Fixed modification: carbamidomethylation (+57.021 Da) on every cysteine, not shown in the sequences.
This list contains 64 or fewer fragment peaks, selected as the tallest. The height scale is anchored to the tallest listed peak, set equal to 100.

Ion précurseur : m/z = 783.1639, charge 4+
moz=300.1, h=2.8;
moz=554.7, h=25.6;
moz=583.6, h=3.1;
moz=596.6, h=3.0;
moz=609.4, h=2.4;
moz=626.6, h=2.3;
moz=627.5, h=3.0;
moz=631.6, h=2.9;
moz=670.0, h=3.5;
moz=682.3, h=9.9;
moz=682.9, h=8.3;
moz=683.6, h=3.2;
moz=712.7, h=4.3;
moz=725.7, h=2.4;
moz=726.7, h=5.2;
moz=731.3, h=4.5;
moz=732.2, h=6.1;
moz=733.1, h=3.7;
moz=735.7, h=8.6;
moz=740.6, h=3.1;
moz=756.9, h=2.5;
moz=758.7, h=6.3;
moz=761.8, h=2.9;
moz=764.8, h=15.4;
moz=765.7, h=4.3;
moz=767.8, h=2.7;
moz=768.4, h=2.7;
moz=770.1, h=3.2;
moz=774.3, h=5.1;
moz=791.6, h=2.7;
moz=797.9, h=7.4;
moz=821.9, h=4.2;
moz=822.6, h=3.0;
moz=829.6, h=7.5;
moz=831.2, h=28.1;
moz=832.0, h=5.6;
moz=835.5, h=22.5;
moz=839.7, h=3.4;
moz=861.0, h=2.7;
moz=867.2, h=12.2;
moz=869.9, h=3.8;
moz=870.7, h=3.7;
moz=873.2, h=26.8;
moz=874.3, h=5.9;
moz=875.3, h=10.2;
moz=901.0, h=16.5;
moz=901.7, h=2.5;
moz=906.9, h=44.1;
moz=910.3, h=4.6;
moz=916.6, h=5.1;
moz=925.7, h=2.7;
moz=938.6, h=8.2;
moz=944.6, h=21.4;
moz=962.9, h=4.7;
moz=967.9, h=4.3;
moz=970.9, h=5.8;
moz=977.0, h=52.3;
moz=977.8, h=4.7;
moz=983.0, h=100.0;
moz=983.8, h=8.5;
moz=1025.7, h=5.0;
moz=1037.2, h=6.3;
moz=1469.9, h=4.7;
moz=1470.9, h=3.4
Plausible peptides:
1. ALDLTLLVNDKDASPTVTAFKPNTNDEVK - very strong, 99%
Modified residues: none; Intensity explained: 38%; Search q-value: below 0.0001; Protein: Aminotransferase, class V (NWMN_1616, A0A0H3K8Z8); Residues: 284-312
What each peak is: b3+ (300.1) | y15+++ (554.7) | b6-H2O+ (609.4) | b6+ (627.5) | y12++ or y19-H2O+++ (682.3) | b14++ (735.7) | b7+ (740.6) | y21+++ (764.8) | y15++ (831.2) | y23+++ (835.5) | b8+ (839.7) | y24+++ (873.2) | y25+++ (906.9) | y8+ (916.6) | y26+++ (944.6) | b14+ (1469.9) | b14+ isotope (1470.9)

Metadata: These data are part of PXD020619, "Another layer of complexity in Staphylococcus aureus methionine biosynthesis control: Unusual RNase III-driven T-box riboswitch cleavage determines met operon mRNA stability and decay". The origin of the sample is Staphylococcus aureus subsp. aureus str. Newman. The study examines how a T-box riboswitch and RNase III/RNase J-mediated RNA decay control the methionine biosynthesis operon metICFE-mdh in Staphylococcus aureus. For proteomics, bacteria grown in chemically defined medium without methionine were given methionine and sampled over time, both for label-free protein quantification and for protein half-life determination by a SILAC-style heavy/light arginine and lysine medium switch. Cleaved with trypsin. Fragmentation was done with CID. Fragment tolerance: 0.5 m/z.